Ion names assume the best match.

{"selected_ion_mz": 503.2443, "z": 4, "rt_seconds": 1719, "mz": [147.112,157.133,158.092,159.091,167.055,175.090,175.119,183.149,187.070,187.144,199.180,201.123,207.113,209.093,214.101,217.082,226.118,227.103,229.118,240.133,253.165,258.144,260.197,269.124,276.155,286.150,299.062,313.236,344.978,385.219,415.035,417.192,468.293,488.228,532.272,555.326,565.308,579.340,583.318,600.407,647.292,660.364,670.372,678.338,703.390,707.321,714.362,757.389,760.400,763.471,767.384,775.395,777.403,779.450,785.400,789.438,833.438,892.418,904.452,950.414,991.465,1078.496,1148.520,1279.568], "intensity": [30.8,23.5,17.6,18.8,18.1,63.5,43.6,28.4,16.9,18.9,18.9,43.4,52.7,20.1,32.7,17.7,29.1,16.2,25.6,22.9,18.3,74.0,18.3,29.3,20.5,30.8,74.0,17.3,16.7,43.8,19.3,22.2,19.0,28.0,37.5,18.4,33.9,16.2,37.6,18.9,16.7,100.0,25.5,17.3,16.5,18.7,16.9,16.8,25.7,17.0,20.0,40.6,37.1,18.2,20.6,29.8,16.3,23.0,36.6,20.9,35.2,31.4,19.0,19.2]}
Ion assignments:
147.11  y1 +K
276.16  y2 +E
660.36  y5 +IRD
775.40  y6 +D
991.47  y8 +SE
1078.50  y9 +S
488.23  b4
785.40  b7 +PIS
258.14  y2-H2O
757.39  y6-H2O
767.38  b7-H2O
175.09  a2
385.22  int(DIR)
417.19  int(MER)
532.27  int(PISFS)
Proposed sequence: AMERPISFSSEDIRDEK
Confidence in the match: 0.99
Mods: none; Calculated mass: 2008.9524 Da; Precursor mass error: -2.1 ppm; Matched intensity: 33%; Backbone bonds with an ion: 8 of 16; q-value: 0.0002; Source protein: Glucose-6-phosphate 1-dehydrogenase (MMYC01_200563, A0A175WGN5); Location: 258-274; Taxon: Madurella mycetomatis; Observed mass: 2008.948 Da; Termini: one end was not made by the enzyme

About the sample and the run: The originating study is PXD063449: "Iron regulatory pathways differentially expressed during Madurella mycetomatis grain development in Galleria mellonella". Material from Madurella mycetomatis was analysed. Sample conditions: strain: MM55; material: mycelia; treatment: iron limitation; time: 7 days; medium: iron-deplete yeast nitrogen base with glucose and glutamine, pH 6.5; extract: SDS lysate, FASP tryptic digest. The enzyme used for digestion was trypsin. The mass spectrometer used was Q Exactive, with HCD as the fragmentation method.